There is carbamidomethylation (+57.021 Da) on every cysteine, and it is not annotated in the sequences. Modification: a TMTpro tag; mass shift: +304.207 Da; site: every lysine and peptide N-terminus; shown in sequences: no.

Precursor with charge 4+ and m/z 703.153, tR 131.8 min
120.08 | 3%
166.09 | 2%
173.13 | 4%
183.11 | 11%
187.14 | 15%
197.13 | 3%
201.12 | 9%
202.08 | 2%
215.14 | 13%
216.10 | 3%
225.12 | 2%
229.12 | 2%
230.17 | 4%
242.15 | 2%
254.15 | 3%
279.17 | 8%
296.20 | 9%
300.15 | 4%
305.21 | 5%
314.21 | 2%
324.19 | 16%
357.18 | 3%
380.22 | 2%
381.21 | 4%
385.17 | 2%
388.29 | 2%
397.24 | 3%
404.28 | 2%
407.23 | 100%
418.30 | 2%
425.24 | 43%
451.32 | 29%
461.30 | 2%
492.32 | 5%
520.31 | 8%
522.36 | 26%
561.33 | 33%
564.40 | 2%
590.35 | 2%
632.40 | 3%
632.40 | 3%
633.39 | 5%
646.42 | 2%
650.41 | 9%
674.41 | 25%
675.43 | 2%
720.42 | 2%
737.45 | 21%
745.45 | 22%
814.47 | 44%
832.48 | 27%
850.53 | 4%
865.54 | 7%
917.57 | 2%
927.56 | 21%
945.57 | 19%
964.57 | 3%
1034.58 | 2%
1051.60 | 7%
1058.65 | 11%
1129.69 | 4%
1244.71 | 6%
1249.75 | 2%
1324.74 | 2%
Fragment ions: 451.32: y1 +K | 522.36: y2 +A | 650.41: y3 +Q | 737.45: y4 +S | 850.53: y5 +L | 964.57: y6 +N | 1051.60: y7 +S | 1324.74: y10 +SSV | 561.33: b2 +QQ | 674.41: b3 +L | 745.45: b4 +A | 832.48: b5 +S | 945.57: b6 +L | 1058.65: b7 +I | 1129.69: b8 +A | 1244.71: b9 +D | 632.40: y3-18 | 633.39: y3-17 | 720.42: y4-17 | 1034.58: y7-17 | 814.47: b5-18 | 927.56: b6-18 | 646.42: a3 | 917.57: a6 | 173.13: internal SL-28 | 183.11: internal SL-18 | 201.12: internal SL | 202.08: internal SN | 216.10: internal QS | 229.12: internal DL | 242.15: internal QL | 296.20: internal SLI-18 | 300.15: internal IAD | 314.21: internal SLI | 357.18: internal DLQ | 305.21: whole tag
Match: QQLASLIADLQSSVSNLSQAK (almost certain, 99%)
PTMs: only the fixed ones
Explained intensity: 59%
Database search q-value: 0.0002
Protein match: Nuclear mitotic apparatus protein 1 (Numa1, E9Q7G0)
Residues: 460-480
Protein's organism: Mus musculus
Precursor neutral mass: 2808.583 Da

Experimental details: Species sampled: Mus musculus. Conditions of this sample: material: chondrocytes; extract: total protein (unenriched); fraction: 03. Proteins were proteolysed with trypsin. MS/MS acquired on Orbitrap Fusion Lumos.